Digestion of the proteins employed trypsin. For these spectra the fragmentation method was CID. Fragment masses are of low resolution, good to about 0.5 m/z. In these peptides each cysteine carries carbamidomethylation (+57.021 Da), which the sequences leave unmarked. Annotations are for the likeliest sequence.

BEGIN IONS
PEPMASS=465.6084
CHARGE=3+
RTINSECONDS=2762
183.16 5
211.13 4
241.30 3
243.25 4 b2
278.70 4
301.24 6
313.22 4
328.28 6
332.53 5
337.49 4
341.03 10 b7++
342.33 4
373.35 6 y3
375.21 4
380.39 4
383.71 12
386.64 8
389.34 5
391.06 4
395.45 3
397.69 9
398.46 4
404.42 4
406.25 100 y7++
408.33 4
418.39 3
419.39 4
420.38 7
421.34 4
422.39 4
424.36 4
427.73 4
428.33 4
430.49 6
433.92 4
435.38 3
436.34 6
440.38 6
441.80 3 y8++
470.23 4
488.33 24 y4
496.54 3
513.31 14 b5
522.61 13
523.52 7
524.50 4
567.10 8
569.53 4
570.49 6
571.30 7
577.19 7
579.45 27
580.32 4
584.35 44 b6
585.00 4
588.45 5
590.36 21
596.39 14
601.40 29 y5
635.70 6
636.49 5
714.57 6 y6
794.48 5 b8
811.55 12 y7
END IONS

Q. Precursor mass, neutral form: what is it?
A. Take the m/z, subtract 1.00728, multiply what remains by 3, and you get 1393.803 Da.

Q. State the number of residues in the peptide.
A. 13 amino acid residues.

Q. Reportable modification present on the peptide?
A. Modifications to report: none.

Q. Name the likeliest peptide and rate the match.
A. NKNGVAPIIDVVR (99%)

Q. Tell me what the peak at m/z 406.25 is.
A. The peak at m/z 406.25 is the ion y7++, which here means the last 7 residues (PIIDVVR), charge 2+.

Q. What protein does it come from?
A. Large ribosomal subunit protein uL15 (Rpl27a, P18445, Rattus norvegicus), residues 93 to 105 (other genes whose proteins hold it: 2).

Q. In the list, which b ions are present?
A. b2, b5, b6, b7 and b8.

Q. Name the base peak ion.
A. m/z 406.25 = y7++; the last 7 residues (PIIDVVR), charge 2+.